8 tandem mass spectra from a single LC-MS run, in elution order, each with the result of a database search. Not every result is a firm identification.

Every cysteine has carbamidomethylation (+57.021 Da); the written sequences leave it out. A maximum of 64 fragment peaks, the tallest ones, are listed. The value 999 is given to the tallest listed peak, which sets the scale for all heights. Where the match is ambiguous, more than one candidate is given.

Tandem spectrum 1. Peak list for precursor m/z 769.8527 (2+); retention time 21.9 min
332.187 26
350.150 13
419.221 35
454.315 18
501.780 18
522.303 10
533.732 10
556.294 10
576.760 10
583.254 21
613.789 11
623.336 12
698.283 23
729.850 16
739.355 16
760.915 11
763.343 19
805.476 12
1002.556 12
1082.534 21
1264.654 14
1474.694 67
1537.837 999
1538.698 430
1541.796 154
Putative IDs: {"NRGDIAVDDASM(ox)MK": "unlikely", "NRGDIAVDDASMM(ox)K": "unlikely"}
Precursor neutral mass: 1537.691 Da
Annotated peaks, assuming the first: y5 at 583.254; y6 +D at 698.283; b5 at 556.294; prec at 1538.698

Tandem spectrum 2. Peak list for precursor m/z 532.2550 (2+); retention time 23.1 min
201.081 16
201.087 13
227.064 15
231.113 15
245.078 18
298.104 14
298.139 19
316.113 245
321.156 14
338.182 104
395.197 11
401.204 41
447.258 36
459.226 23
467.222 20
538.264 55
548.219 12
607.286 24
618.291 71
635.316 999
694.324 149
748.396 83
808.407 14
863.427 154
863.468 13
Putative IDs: {"AEDIPAEYR": "confident"}
Monoisotopic mass: 1062.4982 Da | Precursor neutral mass: 1062.495 Da
Annotated peaks: y2 +YR at 338.182; y3 +E at 467.222; y4 +A at 538.264; y5 +P at 635.316; y6 +I at 748.396; y7 +D at 863.427; b2 +AE at 201.087; b3 +D at 316.113; y2-17 at 321.156; y5-17 at 618.291; b3-18 at 298.104; internal ED-18 at 227.064; internal ED at 245.078; internal PAE at 298.139

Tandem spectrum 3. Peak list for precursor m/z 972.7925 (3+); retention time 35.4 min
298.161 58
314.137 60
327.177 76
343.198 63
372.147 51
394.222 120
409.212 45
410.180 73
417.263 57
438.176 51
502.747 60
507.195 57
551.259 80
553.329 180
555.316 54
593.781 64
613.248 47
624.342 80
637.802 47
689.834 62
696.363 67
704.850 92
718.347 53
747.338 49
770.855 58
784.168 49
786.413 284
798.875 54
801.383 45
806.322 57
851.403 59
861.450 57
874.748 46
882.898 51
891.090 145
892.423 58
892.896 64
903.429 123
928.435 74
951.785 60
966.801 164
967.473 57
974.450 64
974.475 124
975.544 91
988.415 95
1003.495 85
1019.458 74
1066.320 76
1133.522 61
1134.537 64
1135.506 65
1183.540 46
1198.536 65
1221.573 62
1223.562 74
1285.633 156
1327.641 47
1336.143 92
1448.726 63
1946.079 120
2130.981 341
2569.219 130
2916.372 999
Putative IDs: {"VM(ox)TPDLIGHDGASSAAGVSMTDYAHQIR": "probable"}
Monoisotopic mass: 2915.3542 Da | Precursor neutral mass: 2915.356 Da
Annotated peaks: y4 at 553.329; y6^2+ +YA at 394.222; y8 +TD at 1003.495; y9 +M at 1134.537; y10 +S at 1221.573; y21 at 2130.981; y25 at 2569.219; b7 at 786.413; b12 at 1223.562; b17^2+ at 798.875; prec-18^3+ at 966.801; prec at 2916.372; internal TPD at 314.137

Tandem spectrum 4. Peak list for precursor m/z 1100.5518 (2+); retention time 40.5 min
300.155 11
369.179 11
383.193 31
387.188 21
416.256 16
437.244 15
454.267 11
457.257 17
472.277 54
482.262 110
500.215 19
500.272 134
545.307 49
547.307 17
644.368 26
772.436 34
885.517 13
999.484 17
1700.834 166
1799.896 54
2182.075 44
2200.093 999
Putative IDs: {"IGETVPECLNSDLQVELAGR": "probable"}
Monoisotopic mass: 2199.0841 Da | Precursor neutral mass: 2199.089 Da
Annotated peaks: y4 at 416.256; y5 +E at 545.307; y6 +V at 644.368; y7 +Q at 772.436; y8 +L at 885.517; y15 at 1700.834; y16 +V at 1799.896; b3 +IGE at 300.155; b5 +TV at 500.272; b9 at 999.484; b4-18 at 383.193; b5-18 at 482.262; a5 at 472.277; prec at 2200.093; internal GETV at 387.188; internal PECL at 500.215

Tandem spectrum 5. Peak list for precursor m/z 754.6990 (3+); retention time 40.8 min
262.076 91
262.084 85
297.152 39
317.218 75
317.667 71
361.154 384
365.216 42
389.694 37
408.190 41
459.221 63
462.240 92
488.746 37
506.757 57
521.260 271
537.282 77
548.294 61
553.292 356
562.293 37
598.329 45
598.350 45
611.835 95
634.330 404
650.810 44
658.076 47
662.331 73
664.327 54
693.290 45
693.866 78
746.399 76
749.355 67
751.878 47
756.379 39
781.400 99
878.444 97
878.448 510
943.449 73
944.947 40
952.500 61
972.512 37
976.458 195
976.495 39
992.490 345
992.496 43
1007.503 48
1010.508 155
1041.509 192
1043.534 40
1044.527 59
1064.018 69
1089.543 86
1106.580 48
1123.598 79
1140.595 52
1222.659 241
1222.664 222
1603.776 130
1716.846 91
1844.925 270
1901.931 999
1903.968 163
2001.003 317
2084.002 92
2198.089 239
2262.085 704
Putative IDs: {"M(ox)NVGQIFETHLGWACANLGK": "confident"}
Monoisotopic mass: 2261.0721 Da | Precursor neutral mass: 2261.075 Da
Annotated peaks: y3 +LGK at 317.218; y6 +CAN at 662.331; y9 +GWA at 976.458; y9^2+ at 488.746; y10 +L at 1089.543; y12^2+ +TH at 664.327; y14 +FE at 1603.776; y15 +I at 1716.846; y16 +Q at 1844.925; y17 +G at 1901.931; y18 +V at 2001.003; b2 +M(ox)N at 262.084; b3 +V at 361.154; y18-17^2+ at 992.490; prec at 2262.085

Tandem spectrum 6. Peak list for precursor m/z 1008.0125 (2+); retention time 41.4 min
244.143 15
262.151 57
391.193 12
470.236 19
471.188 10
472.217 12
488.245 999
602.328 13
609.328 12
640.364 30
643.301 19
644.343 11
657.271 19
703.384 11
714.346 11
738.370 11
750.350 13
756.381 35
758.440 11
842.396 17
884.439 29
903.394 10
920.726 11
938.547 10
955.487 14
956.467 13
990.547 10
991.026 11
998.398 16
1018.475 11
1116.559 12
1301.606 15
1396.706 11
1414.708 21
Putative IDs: {"AIDVIDEAGASQMLLPESR": "probable"}
Monoisotopic mass: 2014.0041 Da | Precursor neutral mass: 2014.010 Da
Annotated peaks: y2 +SR at 262.151; y3 +E at 391.193; y4 +P at 488.245; b7 at 756.381; b9 +AG at 884.439; b10 +A at 955.487; b13 +SQM at 1301.606; b14 +L at 1414.708; y2-18 at 244.143; y4-18 at 470.236; b6-18 at 609.328; b7-18 at 738.370

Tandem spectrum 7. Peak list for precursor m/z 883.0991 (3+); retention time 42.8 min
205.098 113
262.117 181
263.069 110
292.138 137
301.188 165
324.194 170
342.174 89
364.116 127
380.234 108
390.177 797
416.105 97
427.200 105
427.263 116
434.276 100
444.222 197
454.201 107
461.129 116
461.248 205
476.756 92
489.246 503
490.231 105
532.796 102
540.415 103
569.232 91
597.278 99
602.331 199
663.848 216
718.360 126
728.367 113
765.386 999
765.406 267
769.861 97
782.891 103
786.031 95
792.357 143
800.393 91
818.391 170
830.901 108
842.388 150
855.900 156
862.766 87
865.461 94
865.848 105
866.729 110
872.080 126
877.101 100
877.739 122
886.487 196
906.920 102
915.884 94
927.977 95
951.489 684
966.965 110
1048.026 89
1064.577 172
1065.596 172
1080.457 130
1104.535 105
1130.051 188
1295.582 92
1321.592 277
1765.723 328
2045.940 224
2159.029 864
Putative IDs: {"FGGQVLDTM(ox)DIENFISVPHTEGPK": "probable"}
Monoisotopic mass: 2646.2636 Da | Precursor neutral mass: 2646.275 Da
Annotated peaks: y3 +GPK at 301.188; y7 at 765.386; y9 +SV at 951.489; y10 +I at 1064.577; y10^2+ at 532.796; y18 at 2045.940; y19 +L at 2159.029; b2 +FG at 205.098; b3 +G at 262.117; b4 +Q at 390.177; b5 +V at 489.246; b6 +L at 602.331; b8 +DT at 818.391; b10 +M(ox)D at 1080.457; y16-17^2+ at 906.920; b8-18 at 800.393; a5 at 461.248; prec-18^3+ at 877.101; internal M(ox)D at 263.069; internal GGQV at 342.174; internal DTM(ox) at 364.116

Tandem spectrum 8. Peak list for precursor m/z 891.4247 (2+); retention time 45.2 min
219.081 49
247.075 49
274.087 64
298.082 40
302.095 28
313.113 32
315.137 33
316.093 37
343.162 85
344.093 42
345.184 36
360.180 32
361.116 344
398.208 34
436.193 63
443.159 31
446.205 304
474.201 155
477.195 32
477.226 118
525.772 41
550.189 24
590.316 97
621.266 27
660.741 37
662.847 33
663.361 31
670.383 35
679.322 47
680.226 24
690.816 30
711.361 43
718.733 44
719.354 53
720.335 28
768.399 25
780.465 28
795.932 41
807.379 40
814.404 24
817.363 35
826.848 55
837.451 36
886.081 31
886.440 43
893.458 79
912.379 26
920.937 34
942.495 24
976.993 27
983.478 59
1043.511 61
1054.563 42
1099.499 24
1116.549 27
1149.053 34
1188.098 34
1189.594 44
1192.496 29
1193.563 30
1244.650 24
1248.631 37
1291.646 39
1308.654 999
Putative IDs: {"DMGGIPDIM(ox)FVIDTNK": "probable"}
Monoisotopic mass: 1780.8376 Da | Precursor neutral mass: 1780.835 Da
Annotated peaks: y4 at 477.226; y5 +I at 590.316; y8 +M(ox)FV at 983.478; y11 +PDI at 1308.654; y12^2+ +I at 711.361; y14^2+ +GG at 768.399; b2 +DM at 247.075; b4 +GG at 361.116; b5 +I at 474.201; y3-17 at 345.184; y11-64 at 1244.650; y11-17 at 1291.646; a2 at 219.081; a5 at 446.205

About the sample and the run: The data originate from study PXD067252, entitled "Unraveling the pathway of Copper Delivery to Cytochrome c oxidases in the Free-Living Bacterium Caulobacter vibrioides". Sample from Caulobacter vibrioides NA1000. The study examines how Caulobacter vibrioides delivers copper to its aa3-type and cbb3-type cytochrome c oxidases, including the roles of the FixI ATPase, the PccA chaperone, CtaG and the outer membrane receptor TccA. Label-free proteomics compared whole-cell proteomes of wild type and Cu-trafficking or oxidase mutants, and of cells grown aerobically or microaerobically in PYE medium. Experimental condition: strain: NA1000; material: whole cells. Digestion protease: trypsin. What were the spectra measured on? timsTOF Pro.